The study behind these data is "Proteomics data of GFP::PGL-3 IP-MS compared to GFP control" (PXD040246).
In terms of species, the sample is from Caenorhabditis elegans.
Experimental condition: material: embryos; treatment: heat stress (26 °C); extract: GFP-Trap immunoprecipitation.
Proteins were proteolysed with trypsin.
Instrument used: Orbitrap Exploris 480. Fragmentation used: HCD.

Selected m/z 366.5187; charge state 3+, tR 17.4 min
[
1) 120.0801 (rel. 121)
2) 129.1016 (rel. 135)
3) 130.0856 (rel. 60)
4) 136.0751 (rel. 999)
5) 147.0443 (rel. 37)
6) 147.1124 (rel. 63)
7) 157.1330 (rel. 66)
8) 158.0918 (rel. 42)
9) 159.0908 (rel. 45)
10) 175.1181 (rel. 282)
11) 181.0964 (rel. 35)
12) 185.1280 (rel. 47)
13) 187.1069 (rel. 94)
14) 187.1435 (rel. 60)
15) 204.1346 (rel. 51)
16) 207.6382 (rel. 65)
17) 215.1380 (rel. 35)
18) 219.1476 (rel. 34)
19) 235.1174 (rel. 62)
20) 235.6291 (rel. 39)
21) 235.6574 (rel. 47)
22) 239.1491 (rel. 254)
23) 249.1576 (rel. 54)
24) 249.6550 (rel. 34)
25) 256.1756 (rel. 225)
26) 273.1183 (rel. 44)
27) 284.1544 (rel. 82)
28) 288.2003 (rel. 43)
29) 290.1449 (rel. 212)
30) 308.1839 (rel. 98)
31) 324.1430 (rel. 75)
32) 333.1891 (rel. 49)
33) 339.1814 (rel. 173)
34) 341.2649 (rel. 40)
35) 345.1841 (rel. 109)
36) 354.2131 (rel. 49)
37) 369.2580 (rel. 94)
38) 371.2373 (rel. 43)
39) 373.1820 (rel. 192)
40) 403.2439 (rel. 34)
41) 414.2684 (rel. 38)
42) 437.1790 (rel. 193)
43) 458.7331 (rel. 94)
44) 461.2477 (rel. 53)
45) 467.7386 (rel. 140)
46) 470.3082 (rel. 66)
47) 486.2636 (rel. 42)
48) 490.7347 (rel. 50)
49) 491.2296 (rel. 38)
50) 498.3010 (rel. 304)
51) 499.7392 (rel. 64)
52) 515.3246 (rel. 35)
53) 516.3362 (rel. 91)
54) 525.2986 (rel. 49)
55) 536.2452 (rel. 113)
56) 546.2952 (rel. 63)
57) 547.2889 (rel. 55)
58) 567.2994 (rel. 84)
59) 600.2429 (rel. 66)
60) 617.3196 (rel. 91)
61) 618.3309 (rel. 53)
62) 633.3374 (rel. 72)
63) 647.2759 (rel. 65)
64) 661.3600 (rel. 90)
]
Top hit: VRIEYM[Oxidation]DR
Match probability: 0.99
Next best: none found
Monoisotopic mass: 1096.5335 Da; Mass error: +0.7 ppm; Share of listed intensity explained: 60%; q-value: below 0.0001; Source protein: Ubiquitin thioesterase otubain-like (otub-1, Q9XVR6); Protein positions: 229-236; Taxon: Caenorhabditis elegans; Stretches of unproven order: none
What each peak is: 175.1181 is y1 +R | 290.1449 is y2 +D | 437.1790 is y3 +M[Oxidation] | 600.2429 is y4 +Y | 499.7392 is y7(2+) +RIE | 256.1756 is b2 +VR | 369.2580 is b3 +I | 498.3010 is b4 +E | 249.6550 is b4(2+) | 661.3600 is b5 +Y | 158.0918 is y1-NH3 | 273.1183 is y2-NH3 | 373.1820 is y3-CH4SO | 536.2452 is y4-CH4SO | 467.7386 is y7-CH4SO(2+) | 490.7347 is y7-H2O(2+) | 491.2296 is y7-NH3(2+) | 239.1491 is b2-NH3 | 120.0801 is b2-NH3(2+) | 341.2649 is a3 | 470.3082 is a4 | 345.1841 is p-CH4SO(3+) | 136.0751 is Imm-Y